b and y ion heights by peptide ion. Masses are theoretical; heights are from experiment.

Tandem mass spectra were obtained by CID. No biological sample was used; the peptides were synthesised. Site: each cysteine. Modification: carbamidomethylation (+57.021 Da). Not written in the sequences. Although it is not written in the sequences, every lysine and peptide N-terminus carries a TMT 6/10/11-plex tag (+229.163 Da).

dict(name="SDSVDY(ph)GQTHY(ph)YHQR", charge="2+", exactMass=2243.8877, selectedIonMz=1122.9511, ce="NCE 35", peak_list=[(432.229, 64, "b2"), (440.236, 9, "y3"), (519.261, 9, "b3"), (603.300, 14, "y4"), (618.330, 13, "b4"), (635.262, 9, "y9++"), (733.357, 100, "b5"), (756.776, 2, "y10++"), (814.290, 7, "y11++"), (821.805, 1, "b11++"), (846.329, 14, "y5"), (863.824, 1, "y12++"), (903.337, 11, "b12++"), (907.340, 1, "y13++"), (964.854, 2, "y14++"), (976.386, 11, "b6"), (983.388, 19, "y6"), (1033.408, 32, "b7"), (1035.895, 20, "b14++"), (1084.436, 28, "y7"), (1161.466, 10, "b8"), (1212.495, 2, "y8"), (1262.514, 1, "b9"), (1269.516, 9, "y9"), (1399.573, 6, "b10"), (1512.546, 40, "y10"), (1627.573, 5, "y11"), (1642.603, 3, "b11"), (1726.641, 4, "y12"), (1805.666, 2, "b12"), (1813.673, 19, "y13"), (1942.725, 2, "b13")])

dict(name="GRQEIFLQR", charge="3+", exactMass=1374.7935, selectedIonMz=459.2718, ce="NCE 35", peak_list=[(175.119, 20, "y1"), (208.634, 1, "y3++"), (222.150, 15, "b2++"), (282.169, 2, "y4++"), (286.179, 12, "b3++"), (287.192, 5, "b1"), (303.178, 8, "y2"), (350.701, 55, "b4++"), (407.243, 18, "b5++"), (416.262, 40, "y3"), (443.293, 7, "b2"), (467.261, 11, "y7++"), (480.777, 55, "b6++"), (537.319, 73, "b7++"), (545.312, 12, "y8++"), (563.330, 54, "y4"), (601.348, 100, "b8++"), (676.414, 29, "y5"), (805.457, 6, "y6"), (813.478, 2, "b5"), (933.515, 5, "y7"), (960.546, 4, "b6"), (1073.630, 4, "b7")])

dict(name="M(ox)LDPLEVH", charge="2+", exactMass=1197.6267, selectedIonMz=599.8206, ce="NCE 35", peak_list=[(255.145, 28, "y2"), (377.206, 4, "b1"), (384.188, 7, "y3"), (411.721, 4, "y7++"), (490.290, 7, "b2"), (497.272, 2, "y4"), (594.325, 70, "y5"), (605.317, 46, "b3"), (702.369, 4, "b4"), (709.352, 1, "y6"), (815.453, 13, "b5"), (822.436, 8, "y7"), (944.496, 63, "b6"), (1043.564, 100, "b7")])

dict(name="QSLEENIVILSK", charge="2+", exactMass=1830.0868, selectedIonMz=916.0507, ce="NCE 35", peak_list=[(358.229, 31, "b1"), (376.276, 48, "y1"), (445.261, 30, "b2"), (463.308, 66, "y2"), (508.339, 9, "y7++"), (558.345, 34, "b3"), (572.861, 4, "y8++"), (576.392, 92, "y3"), (637.382, 1, "y9++"), (687.387, 63, "b4"), (689.476, 91, "y4"), (788.544, 94, "y5"), (816.430, 61, "b5"), (901.628, 30, "y6"), (930.473, 64, "b6"), (1015.671, 57, "y7"), (1043.557, 91, "b7"), (1142.625, 100, "b8"), (1144.714, 59, "y8"), (1255.710, 89, "b9"), (1273.756, 38, "y9"), (1368.794, 47, "b10"), (1386.841, 22, "y10"), (1455.826, 33, "b11"), (1473.873, 58, "y11")])

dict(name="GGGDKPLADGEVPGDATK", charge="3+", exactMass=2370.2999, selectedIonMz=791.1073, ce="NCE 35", peak_list=[(376.276, 5, "y1"), (401.235, 1, "b3"), (409.234, 7, "y6++"), (437.263, 7, "b5++"), (458.769, 1, "y7++"), (477.323, 6, "y2"), (485.790, 1, "b6++"), (516.262, 37, "b4"), (542.332, 6, "b7++"), (548.361, 35, "y3"), (577.850, 8, "b8++"), (635.364, 100, "b9++"), (644.833, 1, "y11++"), (663.387, 10, "y4"), (720.409, 6, "y5"), (728.396, 92, "b11++"), (749.901, 1, "y13++"), (777.930, 69, "b12++"), (817.462, 69, "y6"), (826.456, 2, "b13++"), (854.967, 2, "b14++"), (873.519, 4, "b5"), (912.481, 18, "b15++"), (916.530, 8, "y7"), (928.530, 41, "y14++"), (947.999, 2, "b16++"), (1102.594, 28, "y9"), (1217.621, 2, "y10"), (1269.720, 2, "b9"), (1288.658, 2, "y11"), (1455.784, 2, "b11"), (1498.795, 2, "y13"), (1554.853, 4, "b12")])